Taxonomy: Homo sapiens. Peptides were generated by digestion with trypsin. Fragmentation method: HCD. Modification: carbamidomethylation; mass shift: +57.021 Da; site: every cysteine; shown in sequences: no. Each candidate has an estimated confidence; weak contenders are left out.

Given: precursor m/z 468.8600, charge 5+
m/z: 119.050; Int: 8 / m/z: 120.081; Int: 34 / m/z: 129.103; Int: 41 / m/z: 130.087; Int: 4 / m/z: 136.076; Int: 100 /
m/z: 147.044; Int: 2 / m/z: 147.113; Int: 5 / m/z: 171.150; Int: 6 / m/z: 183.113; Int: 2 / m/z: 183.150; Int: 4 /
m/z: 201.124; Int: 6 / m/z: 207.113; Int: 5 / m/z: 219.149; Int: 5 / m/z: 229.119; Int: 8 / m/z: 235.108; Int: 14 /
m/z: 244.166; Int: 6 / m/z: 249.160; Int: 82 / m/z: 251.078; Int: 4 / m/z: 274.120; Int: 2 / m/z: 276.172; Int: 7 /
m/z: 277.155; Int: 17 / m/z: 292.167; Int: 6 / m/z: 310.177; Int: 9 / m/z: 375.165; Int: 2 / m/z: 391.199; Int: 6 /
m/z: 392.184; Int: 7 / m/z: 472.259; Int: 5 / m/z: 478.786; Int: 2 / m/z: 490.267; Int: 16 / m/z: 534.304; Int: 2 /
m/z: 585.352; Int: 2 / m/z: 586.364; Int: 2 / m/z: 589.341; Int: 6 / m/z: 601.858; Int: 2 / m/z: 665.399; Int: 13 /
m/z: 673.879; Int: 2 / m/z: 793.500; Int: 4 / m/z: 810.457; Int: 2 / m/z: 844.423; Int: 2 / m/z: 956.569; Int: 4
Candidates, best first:
  YLDFKVVEGSFVYKGGKIYK: 0.90
Mods: none; Formula: C114H170N24O29; Precursor mass error: +3.0 ppm; Bonds covered: 9 of 19; Source protein: Rab GDP dissociation inhibitor alpha (GDI1, P31150); Location: 99-118; Species: Homo sapiens; Precursor neutral mass: 2339.264 Da
Explained peaks: 120.081 -> F immonium, 129.103 -> y(1)-H2O, 130.087 -> y(1)-NH3, 136.076 -> Y immonium, 147.113 -> y(1), 201.124 -> internal-LD-CO, 207.113 -> internal-SF-CO, 229.119 -> internal-LD, 235.108 -> internal-SF, 249.160 -> a(2), 276.172 -> internal-FK, 277.155 -> b(2), 292.167 -> y(2)-H2O, 310.177 -> y(2), 391.199 -> internal-DFK, 392.184 -> b(3), 478.786 -> y(8)++, 490.267 -> internal-DFKV, 601.858 -> y(10)++, 665.399 -> y(6), 673.879 -> y(12)++, 793.500 -> y(7), 956.569 -> y(8)